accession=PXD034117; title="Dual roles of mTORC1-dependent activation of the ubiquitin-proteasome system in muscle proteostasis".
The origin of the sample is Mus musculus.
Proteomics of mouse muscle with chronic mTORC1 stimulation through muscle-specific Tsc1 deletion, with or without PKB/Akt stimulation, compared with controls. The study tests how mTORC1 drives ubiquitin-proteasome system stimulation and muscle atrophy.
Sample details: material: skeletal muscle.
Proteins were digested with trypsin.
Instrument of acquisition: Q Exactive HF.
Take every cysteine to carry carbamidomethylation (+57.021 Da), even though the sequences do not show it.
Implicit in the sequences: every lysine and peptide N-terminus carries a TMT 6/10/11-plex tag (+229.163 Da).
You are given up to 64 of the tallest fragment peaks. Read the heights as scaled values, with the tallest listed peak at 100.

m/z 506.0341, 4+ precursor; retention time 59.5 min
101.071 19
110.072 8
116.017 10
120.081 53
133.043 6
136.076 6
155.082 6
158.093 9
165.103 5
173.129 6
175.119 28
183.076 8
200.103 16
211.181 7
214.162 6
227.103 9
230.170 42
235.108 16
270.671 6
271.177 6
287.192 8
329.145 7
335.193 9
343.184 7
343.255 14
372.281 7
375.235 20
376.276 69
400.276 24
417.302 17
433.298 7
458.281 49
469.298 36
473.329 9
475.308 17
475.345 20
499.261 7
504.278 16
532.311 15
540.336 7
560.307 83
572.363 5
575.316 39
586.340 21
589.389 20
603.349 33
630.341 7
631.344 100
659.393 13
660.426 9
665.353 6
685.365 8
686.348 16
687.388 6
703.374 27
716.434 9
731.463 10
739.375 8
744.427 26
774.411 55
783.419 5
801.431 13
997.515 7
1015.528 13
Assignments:
immonium Q	101.071
immonium F	120.081
cleaved tag	230.170
internal GGVD	329.145
b1	343.255
y1	376.276
b2	458.281
y2	475.345
y3-17	572.363
b3	586.340
y3	589.389
a4	659.393
y4	660.426
b4	687.388
y5	731.463
b6-18	783.419
b6	801.431
b8-18	997.515
b8	1015.528
Hits:
- LDQTGGVDFQAANVK (99%)
Modified residues: only the fixed ones
Chemical formula: C83[13C]8H147N21[15N]2O28
Calculated monoisotopic mass: 2020.0995 Da
Source protein: Titin (Ttn, A2ASS6)
Organism: Mus musculus
Measured neutral mass: 2020.107 Da
Residues the ladder does not order: V7-D8, F9-Q10
Probable second peptide in the scan: GLCAIAQAESLR, 3+, precursor 506.62. Ions: y1 175.119, y3 375.235, b2 400.276, y4 504.278, b3 560.307, y5 575.316, b4 631.344, y6 703.374, b5 744.427, y7 774.411